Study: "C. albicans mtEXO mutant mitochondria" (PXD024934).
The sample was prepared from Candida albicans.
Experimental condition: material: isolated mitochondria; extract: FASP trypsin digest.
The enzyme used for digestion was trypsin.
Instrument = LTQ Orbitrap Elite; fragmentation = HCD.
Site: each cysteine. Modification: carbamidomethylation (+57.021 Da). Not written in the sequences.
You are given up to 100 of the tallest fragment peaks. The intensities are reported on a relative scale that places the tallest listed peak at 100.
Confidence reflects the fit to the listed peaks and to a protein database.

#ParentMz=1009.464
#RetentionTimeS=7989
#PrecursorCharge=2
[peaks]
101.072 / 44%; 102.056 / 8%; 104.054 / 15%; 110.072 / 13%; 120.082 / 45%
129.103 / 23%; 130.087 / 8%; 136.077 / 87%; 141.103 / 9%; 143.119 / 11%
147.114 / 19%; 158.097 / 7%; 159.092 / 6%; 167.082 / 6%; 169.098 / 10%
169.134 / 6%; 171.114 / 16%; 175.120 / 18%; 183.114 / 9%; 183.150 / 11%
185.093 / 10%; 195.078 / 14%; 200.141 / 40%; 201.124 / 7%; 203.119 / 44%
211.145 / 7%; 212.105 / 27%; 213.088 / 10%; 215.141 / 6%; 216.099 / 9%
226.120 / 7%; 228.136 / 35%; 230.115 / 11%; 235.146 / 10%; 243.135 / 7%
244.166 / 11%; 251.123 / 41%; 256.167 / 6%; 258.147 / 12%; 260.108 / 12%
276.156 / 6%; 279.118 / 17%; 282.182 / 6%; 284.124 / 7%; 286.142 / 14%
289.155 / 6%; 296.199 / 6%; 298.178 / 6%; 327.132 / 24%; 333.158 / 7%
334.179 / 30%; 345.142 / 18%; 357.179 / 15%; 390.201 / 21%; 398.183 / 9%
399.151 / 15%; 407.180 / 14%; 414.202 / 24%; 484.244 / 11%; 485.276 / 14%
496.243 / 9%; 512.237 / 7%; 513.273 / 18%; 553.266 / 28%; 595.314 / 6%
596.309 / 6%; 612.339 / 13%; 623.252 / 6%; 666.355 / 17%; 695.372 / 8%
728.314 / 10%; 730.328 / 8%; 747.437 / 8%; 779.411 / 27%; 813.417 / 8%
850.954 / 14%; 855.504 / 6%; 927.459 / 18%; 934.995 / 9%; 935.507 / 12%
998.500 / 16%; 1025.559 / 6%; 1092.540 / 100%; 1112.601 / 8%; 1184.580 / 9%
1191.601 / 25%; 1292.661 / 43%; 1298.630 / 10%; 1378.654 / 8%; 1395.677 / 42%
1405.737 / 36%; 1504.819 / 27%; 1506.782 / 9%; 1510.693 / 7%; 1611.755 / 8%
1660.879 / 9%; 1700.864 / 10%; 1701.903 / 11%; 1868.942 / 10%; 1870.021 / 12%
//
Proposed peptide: FMQTDPNWANFLYNEK
Reliability: 0.99
Theoretical neutral mass: 2016.9040 Da; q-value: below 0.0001; Protein match: Protein kinase (ABC1, A0A1D8PCI9); Location: 405-420; Measured neutral mass: 2016.913 Da; Order taken from the database: F1-M2
Labelled peaks:
Imm-Q: 101.072
Imm-E: 102.056
Imm-M: 104.054
Imm-F: 120.082
y1-18: 129.103
y1-17: 130.087
Imm-Y: 136.077
y1: 147.114
Imm-W: 159.092
a2: 251.123
y2-18: 258.147
y2: 276.156
b2: 279.118
internal DPN: 327.132
internal ANF: 333.158
internal QTD: 345.142
y3: 390.201
internal PNW: 398.183
b3: 407.180
y4: 553.266
b5: 623.252
y5: 666.355
y6: 813.417
y7: 927.459
y8: 998.500
y9: 1184.580
y10: 1298.630
y11-17: 1378.654
y11: 1395.677
y12: 1510.693
y13: 1611.755
Apparently also in the isolation window: NIEGVVLTVPTDFTEVQR, charge 2, m/z 1009.04; its peaks: y1 175.120, b2 228.136, b3 357.179, b4 414.202, b5 513.273, b6 612.339, y6 779.411, y9 1092.540, y10 1191.601, y11 1292.661, y12 1405.737, y13 1504.819